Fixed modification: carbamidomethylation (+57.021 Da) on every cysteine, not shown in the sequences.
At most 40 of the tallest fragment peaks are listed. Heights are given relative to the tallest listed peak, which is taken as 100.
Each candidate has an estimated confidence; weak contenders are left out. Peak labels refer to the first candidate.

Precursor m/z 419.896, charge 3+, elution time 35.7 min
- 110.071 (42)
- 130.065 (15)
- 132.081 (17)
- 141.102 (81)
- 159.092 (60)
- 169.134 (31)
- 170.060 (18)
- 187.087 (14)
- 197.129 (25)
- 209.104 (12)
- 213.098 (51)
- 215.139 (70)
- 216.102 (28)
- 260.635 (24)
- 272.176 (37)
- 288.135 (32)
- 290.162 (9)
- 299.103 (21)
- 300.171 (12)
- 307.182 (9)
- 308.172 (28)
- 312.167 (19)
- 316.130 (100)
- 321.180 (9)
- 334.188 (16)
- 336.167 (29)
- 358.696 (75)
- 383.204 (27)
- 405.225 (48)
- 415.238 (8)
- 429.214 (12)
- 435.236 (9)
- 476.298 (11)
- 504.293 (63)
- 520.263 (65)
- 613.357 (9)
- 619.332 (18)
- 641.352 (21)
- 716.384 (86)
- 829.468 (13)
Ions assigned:
316.13 WE internal
716.38 y_7
358.70 y_7++
520.26 y_5
504.29 PVHAV internal
159.09 immonium W
213.10 y_2
405.23 PVHA internal
110.07 immonium H
272.18 a_2
288.14 WE-CO internal
169.13 PV-CO internal
308.17 VHA internal
383.20 y_4
197.13 PV internal
260.64 y_5++
641.35 PVHAVH internal
312.17 y_3
619.33 y_6
334.19 PVH internal
829.47 y_8
300.17 b_2
429.21 b_3
209.10 HA internal
415.24 y_8++
Proposed sequence: IWEIPVHAVHG
Match probability: 99%
Alternatives: none
Formula: C60H88N16O14
Calculated monoisotopic mass: 1256.6666 Da
Explained intensity: 73%
Bond coverage: 8 of 10
Precursor neutral mass: 1256.666 Da
Stretches of unproven order: I1-W2, H10-G11

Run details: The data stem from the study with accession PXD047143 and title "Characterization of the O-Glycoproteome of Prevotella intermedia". Organism(s): Prevotella intermedia ATCC 25611 = DSM 20706. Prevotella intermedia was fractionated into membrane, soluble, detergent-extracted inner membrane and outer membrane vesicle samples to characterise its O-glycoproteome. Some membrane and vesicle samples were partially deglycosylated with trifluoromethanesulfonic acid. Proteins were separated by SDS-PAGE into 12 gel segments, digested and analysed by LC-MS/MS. Conditions of this sample: strain: ATCC 25611. Proteolysis was carried out with trypsin. Mass spectrometer used: Orbitrap Fusion Lumos.